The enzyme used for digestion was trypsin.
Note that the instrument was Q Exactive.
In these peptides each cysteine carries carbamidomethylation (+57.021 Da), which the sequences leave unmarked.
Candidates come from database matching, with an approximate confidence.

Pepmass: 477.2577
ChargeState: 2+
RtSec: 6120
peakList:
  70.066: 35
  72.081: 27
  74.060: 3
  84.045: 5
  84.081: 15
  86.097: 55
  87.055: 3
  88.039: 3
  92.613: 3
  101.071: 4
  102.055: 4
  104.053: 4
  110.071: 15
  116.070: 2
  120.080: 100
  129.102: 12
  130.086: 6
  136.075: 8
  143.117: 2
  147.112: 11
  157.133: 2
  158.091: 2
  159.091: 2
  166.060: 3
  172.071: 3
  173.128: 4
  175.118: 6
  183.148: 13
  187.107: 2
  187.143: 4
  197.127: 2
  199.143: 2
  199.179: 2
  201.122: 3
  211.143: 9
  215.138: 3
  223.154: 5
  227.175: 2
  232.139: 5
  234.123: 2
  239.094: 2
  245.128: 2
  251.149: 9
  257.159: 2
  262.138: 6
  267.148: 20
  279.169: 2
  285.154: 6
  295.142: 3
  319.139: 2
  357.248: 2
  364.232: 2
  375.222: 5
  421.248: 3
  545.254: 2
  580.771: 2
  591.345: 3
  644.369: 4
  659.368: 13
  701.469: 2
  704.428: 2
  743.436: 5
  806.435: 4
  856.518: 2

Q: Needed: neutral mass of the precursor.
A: With 1.00728 as the proton mass, (m/z − 1.00728) × 2 = 952.501 Da.

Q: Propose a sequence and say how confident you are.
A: FFGNILDK (confidence 99%)

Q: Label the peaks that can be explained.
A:
* 120.080 = F immonium
* 86.097 = L/I immonium
* 267.148 = a2
* 84.081 = K-NH3 immonium
* 659.368 = y6
* 129.102 = y1-H2O
* 147.112 = y1
* 285.154 = int(GNI)
* 262.138 = y2
* 130.086 = y1-NH3
* 375.222 = y3
* 806.435 = y7
* 172.071 = int(GN)
* 295.142 = b2
* 88.039 = D immonium
* 87.055 = N immonium
* 319.139 = int(FGN)
* 199.179 = int(IL-CO)
* 227.175 = int(IL)

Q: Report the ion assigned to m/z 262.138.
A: m/z: 262.138 | Ion: y2 | Description: the last 2 residues (DK), charge 1+

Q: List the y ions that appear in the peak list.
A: y1, y2, y3, y6 and y7.